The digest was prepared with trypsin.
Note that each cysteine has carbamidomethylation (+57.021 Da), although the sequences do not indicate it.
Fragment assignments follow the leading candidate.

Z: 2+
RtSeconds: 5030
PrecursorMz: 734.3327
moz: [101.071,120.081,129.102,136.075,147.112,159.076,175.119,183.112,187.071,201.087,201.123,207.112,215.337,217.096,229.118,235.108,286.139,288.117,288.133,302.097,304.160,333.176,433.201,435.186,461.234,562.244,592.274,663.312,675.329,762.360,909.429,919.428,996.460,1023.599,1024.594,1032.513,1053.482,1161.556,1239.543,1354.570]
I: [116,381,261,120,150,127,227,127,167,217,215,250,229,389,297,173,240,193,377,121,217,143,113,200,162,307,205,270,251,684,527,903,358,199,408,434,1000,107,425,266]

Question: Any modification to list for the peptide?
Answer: Negative.

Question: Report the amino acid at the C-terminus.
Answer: The residue is arginine (R).

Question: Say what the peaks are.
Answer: 120.081 is Imm-F | 159.076 is int(GE-CO) | 175.119 is y1 | 187.071 is int(GE) | 201.123 is a2 | 207.112 is int(SF-CO) | 217.096 is int(SF-H2O) | 229.118 is b2 | 235.108 is int(SF) | 286.139 is b3 | 302.097 is int(DGE) | 304.160 is y2 | 433.201 is y3 | 562.244 is y4 | 675.329 is y5 | 762.360 is y6 | 909.429 is y7 | 996.460 is y8 | 1053.482 is y9 | 1239.543 is y11 | 1354.570 is y12

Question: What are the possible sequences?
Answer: LDGEGSFSIEEER, probability 99%